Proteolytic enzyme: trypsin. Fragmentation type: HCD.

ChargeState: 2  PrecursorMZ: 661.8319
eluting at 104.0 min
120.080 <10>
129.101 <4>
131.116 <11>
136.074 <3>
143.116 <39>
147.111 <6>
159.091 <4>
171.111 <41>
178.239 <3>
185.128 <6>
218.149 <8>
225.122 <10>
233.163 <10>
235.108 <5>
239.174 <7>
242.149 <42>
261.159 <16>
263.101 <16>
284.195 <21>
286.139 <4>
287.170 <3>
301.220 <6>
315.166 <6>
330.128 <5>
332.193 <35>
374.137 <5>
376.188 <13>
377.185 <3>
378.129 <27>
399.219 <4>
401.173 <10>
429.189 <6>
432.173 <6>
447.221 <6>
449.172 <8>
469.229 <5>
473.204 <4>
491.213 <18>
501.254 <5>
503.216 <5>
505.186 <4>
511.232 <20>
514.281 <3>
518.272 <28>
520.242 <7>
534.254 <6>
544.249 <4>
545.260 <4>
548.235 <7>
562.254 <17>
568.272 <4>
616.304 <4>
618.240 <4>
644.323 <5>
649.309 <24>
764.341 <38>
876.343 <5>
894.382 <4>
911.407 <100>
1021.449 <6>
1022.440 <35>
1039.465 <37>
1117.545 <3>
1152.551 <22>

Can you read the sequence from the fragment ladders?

A neutral mass of 1321.649 Da follows from the precursor at m/z 661.8319 with charge 2+.

For the y series, read from the C-terminus and start from water plus a proton (19.018):
y1 147.111: +128.093 = K
y2 218.149: +71.038 = A
y3 332.193: +114.044 = N
y4 518.272: +186.079 = W
y5 649.309: +131.037 = M
y6 764.341: +115.032 = D
y7 911.407: +147.066 = F
y8 1039.465: +128.058 = Q
y9 1152.551: +113.086 = L/I
Step from the last y ion to MH+: 170.11 = maybe A + V, or G + L/I; order not shown

b series (read from the N-terminus; start 1.007, a proton):
b2 171.111: +170.104 = maybe A + V, or G + L/I; order not shown
b3 284.195: +113.084 = L/I

The steps fix {170.104}LQFDMWNAK, where a mass stands for residues that they leave open. I and L are not distinguished.

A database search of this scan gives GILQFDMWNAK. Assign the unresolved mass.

The gap of 170.104 is GI, calculated 170.106.
The whole peptide comes to 1321.649 Da, against 1321.649 measured.

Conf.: 99%
Explained peaks:
* 120.080 = F immonium
* 129.101 = y1-H2O
* 143.116 = a2
* 147.111 = y1
* 159.091 = W immonium
* 171.111 = b2
* 218.149 = y2
* 235.108 = FD-CO internal
* 242.149 = LQ internal
* 263.101 = FD internal
* 284.195 = b3
* 315.166 = y3-NH3
* 332.193 = y3
* 432.173 = MWN internal
* 501.254 = y4-NH3
* 511.232 = y8-H2O^2
* 518.272 = y4
* 520.242 = y8^2
* 568.272 = y9-NH3^2
* 649.309 = y5
* 764.341 = y6
* 894.382 = y7-NH3
* 911.407 = y7
* 1021.449 = y8-H2O
* 1022.440 = y8-NH3
* 1039.465 = y8
* 1152.551 = y9